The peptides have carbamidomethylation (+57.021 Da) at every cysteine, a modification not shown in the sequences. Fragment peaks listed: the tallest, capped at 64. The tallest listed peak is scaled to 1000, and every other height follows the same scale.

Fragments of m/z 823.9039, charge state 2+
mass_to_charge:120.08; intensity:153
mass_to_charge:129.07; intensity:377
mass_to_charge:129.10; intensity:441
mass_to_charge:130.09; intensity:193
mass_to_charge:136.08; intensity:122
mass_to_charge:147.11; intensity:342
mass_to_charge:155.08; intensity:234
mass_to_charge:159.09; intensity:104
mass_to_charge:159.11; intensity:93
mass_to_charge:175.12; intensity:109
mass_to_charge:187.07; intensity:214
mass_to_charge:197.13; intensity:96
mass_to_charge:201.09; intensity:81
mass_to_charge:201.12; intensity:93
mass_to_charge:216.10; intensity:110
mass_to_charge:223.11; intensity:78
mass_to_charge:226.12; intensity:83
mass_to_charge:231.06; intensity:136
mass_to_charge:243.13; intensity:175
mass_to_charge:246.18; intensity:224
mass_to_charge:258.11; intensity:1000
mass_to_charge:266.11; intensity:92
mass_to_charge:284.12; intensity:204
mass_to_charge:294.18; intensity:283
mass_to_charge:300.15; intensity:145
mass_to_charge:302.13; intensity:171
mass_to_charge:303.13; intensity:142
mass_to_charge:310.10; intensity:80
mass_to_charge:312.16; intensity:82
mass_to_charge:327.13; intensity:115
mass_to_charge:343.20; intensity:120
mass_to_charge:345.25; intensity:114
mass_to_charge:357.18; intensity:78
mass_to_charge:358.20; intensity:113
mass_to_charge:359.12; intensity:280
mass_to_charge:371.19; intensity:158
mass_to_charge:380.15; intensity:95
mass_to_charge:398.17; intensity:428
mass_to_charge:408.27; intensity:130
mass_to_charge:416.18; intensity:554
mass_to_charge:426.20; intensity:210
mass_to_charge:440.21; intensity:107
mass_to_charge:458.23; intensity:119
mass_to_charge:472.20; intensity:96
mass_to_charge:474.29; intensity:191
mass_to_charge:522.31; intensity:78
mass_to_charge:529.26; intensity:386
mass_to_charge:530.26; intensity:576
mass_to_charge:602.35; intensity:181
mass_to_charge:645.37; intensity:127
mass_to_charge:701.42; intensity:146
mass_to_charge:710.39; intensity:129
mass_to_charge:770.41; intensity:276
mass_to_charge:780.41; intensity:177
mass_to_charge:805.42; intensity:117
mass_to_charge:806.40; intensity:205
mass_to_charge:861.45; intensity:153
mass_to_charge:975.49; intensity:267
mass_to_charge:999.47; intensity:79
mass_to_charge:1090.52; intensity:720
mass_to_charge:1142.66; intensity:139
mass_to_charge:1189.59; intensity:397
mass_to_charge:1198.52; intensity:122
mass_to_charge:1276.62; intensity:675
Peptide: AGELSVDNCVQEVVK
P(correct): 99%
Modified residues: only the fixed ones
Molecular formula: C68H115N19O26S
Precursor error: -3.0 ppm
Bond coverage: 13 of 14
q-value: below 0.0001
Organism: Nematostella vectensis
Precursor neutral mass: 1645.793 Da
Peak labels: y1 at 147.11, y2 at 246.18, y3 at 345.25, y4 at 474.29, y5 at 602.35, y6 at 701.42, y7 at 861.45, y8 at 975.49, y9 at 1090.52, y10 at 1189.59, y11 at 1276.62, b2 at 129.07, b3 at 258.11, b4 at 371.19, b5 at 458.23, y1-H2O at 129.10, y1-NH3 at 130.09, b5-H2O at 440.21, a4 at 343.20, internal-SVD-H2O at 284.12, internal-GEL at 300.15, internal-SVD at 302.13, internal-VQE at 357.18, internal-SVDN at 416.18

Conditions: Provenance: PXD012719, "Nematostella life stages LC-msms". Species: Nematostella vectensis. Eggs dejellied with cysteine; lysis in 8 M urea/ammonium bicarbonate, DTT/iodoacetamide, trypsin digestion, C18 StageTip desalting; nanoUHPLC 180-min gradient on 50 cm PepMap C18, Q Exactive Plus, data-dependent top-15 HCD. Digestion protease: trypsin. Frag. method: HCD.